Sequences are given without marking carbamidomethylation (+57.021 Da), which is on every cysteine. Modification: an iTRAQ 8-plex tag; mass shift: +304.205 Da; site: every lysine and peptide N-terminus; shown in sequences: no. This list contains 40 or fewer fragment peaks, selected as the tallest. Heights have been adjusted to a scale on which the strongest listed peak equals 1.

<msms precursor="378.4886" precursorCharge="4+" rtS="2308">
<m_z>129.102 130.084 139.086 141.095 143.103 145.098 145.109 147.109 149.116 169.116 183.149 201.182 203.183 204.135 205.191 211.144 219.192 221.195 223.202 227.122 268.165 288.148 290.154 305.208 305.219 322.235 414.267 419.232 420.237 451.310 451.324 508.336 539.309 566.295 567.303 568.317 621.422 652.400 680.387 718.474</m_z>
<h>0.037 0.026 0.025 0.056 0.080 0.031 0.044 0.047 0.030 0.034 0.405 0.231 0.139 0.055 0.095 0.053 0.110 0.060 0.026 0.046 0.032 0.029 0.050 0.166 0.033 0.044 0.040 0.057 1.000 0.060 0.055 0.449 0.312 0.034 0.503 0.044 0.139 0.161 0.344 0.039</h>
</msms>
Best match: DFLIPIGK, firm
Calculated monoisotopic mass: 1509.9380 Da
Organism: Mus musculus
Observed mass: 1509.925 Da
Fragment matches:
183.15 → int IP-28
211.14 → int IP
268.17 → int PIG
420.24 → b1
451.32 → y1
508.34 → y2
539.31 → a2
567.30 → b2
621.42 → y3
652.40 → a3
680.39 → b3
718.47 → y4

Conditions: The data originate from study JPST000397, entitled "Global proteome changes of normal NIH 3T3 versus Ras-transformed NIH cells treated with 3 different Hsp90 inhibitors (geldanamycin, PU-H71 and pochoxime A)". The sample was prepared from Mus musculus. Sample conditions: material: cultured fibroblast cells; time: 24 h treatment; medium: DMEM with 10% fetal bovine serum; mixed in run: normal NIH-3T3 and Ras-transformed NIH-3T3 cells treated with vehicle (DMSO), geldanamycin, PU-H71 or pochoxime A. Proteins were digested with trypsin. Instrument = TripleTOF 5600.